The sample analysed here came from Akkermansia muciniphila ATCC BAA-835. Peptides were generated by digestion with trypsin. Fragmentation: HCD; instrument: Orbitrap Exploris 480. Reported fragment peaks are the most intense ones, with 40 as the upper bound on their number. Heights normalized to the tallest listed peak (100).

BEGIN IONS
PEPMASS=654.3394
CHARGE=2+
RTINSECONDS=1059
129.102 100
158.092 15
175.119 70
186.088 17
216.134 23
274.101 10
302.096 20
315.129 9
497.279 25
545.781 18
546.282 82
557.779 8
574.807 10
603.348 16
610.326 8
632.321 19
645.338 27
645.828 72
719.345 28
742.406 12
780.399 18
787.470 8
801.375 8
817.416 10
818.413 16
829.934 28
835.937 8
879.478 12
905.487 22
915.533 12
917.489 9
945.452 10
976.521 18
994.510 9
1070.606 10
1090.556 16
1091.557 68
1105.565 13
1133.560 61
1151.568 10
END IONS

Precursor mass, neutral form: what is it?
In daltons, 1306.664, from (m/z − 1.00728) × 2.

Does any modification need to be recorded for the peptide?
No modifications to list.

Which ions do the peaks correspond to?
175.119 y1
603.348 y5
497.279 y8++
186.088 b2
315.129 b3
818.413 b7
917.489 b8
1133.560 b10
905.487 y7-NH3
976.521 y8-NH3
1105.565 y9-NH3
158.092 a2
645.338 parent-H2O++
645.828 parent-NH3++

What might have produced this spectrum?
NAEAYRIVTDR, 99%